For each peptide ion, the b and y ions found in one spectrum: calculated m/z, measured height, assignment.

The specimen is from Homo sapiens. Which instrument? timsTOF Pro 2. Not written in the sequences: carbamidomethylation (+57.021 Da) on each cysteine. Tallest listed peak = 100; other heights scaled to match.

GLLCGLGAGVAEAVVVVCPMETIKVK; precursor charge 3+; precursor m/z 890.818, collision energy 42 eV
374.276 35 y3
444.228 77 b4
473.276 65 y8²⁺
487.360 37 y4
501.249 100 b5
553.291 71 y9²⁺
588.408 8 y5
602.825 76 y10²⁺
614.333 60 b6
671.354 15 b7
786.946 32 y14²⁺
886.986 26 y16²⁺
898.482 44 b10
945.544 53 y8
965.031 41 y18²⁺
969.519 69 b11
1000.550 45 y19²⁺
1029.060 95 y20²⁺
1105.574 36 y9
1114.113 44 y22²⁺
1169.598 25 b13
1194.128 37 y23²⁺
1204.643 29 y10
1268.667 42 b14
1303.711 15 y11
1402.780 17 y12

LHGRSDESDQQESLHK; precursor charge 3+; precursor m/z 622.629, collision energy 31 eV
284.172 59 y2
371.198 98 y6²⁺
441.707 47 b8²⁺
484.288 73 y4
499.220 100 b9²⁺
563.250 57 b10²⁺
613.330 42 y5
627.279 95 b11²⁺
666.332 17 b6
735.316 59 b13²⁺
741.389 91 y6
791.858 54 b14²⁺
795.374 21 b7
808.369 95 y14²⁺
869.448 44 y7
882.406 55 b8
984.474 53 y8
997.433 43 b9
1125.492 52 b10

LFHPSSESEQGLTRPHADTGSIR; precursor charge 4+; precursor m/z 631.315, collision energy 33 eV
375.235 20 y3
398.219 61 b3
432.257 19 y4
495.271 15 b4
507.730 25 b9²⁺
533.304 37 y5
605.818 39 y11²⁺
648.331 15 y6
662.360 9 y12²⁺
669.336 16 b6
690.871 100 y13²⁺
719.368 20 y7
754.900 44 y14²⁺
785.386 24 b14²⁺
798.378 9 b7
819.421 20 y15²⁺
856.427 10 y8
862.937 12 y16²⁺
885.410 20 b8
902.442 35 b16²⁺
953.480 13 y9
970.975 16 y18²⁺
1014.453 10 b9
1014.491 44 y19²⁺
1045.998 13 b19²⁺
1063.017 24 y20²⁺

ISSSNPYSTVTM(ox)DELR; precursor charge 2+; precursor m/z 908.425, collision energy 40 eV
288.203 51 y2
375.187 35 b4
489.230 36 b5
532.273 47 y4
586.283 21 b6
679.308 31 y5
780.356 23 y6
836.378 100 b8
879.424 17 y7
937.426 29 b9
980.472 37 y8
1067.504 30 y9
1230.567 27 y10

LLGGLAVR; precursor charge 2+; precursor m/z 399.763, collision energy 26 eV
227.175 4 b2
274.187 1 y2
284.197 3 b3
341.218 3 b4
345.224 3 y3
458.309 1 y4
515.330 10 y5
572.352 100 y6
685.436 30 y7

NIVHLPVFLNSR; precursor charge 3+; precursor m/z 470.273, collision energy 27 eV
376.194 35 y3
464.262 59 b4
473.279 48 y8²⁺
489.278 95 y4
577.346 63 b5
636.346 100 y5
674.398 75 b6
735.415 70 y6
773.467 47 b7
832.468 49 y7
920.535 36 b8
945.552 27 y8

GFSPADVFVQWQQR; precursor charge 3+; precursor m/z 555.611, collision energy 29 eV
292.129 55 b3
303.178 39 y2
431.236 37 y3
575.246 29 b6
617.315 81 y4
674.314 41 b7
687.352 32 y11²⁺
745.374 100 y5
844.442 26 y6
920.451 22 b9
991.511 44 y7
1090.579 39 y8
1205.606 30 y9